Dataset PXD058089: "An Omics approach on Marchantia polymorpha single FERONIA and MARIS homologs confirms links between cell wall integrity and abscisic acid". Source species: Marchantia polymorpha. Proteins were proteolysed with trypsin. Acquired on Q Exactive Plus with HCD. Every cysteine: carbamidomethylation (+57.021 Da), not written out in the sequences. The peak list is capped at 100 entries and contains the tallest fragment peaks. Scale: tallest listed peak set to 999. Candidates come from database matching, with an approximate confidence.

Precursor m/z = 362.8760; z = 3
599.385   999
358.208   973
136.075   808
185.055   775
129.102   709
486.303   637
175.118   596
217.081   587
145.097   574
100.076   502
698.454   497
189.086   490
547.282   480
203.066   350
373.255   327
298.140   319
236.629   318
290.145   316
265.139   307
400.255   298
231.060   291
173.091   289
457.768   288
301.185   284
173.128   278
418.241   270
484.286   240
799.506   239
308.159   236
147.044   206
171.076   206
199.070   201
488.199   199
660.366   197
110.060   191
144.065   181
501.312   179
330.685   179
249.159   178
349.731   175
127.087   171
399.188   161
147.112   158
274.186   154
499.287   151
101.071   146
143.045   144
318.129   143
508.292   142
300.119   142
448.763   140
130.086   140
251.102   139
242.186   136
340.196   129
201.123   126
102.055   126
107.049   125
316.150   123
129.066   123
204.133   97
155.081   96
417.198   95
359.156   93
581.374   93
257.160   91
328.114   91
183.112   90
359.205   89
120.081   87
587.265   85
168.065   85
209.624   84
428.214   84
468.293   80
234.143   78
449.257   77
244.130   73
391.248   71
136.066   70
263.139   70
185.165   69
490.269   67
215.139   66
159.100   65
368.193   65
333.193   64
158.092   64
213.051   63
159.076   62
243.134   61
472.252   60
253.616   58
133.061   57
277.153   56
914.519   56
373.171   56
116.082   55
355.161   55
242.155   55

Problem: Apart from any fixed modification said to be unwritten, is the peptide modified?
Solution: No modification to report.

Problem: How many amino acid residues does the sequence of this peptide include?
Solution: 11 residues long.

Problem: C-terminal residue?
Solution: K, that is, lysine.

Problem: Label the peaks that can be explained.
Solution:
  147.112 y1 +K
  204.133 y2 +G
  301.185 y3 +P
  358.208 y4 +G
  486.303 y5 +K
  599.385 y6 +I
  698.454 y7 +V
  349.731 y7(2+)
  799.506 y8 +T
  400.255 y8(2+)
  914.519 y9 +D
  457.768 y9(2+)
  508.292 y10(2+) +T
  173.091 b2 +AT
  129.102 y1-18
  130.086 y1-17
  340.196 y4-18
  391.248 y8-18(2+)
  448.763 y9-18(2+)
  449.257 y9-17(2+)
  499.287 y10-18(2+)
  155.081 b2-18
  145.097 a2
  298.140 internal DTV-18
  300.119 internal TDT-18
  316.150 internal DTV
  318.129 internal TDT
  417.198 internal TDTV

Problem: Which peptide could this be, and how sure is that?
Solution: ATDTVIKGPGK
Chance of being right: 99%
Another precursor seems to contribute: KDDEVQVVR/3 at m/z 363.20, with y1 175.118, b2 244.130, y2 274.186, b3 359.156, y3 373.255, b4 488.199, y4 501.312, b5 587.265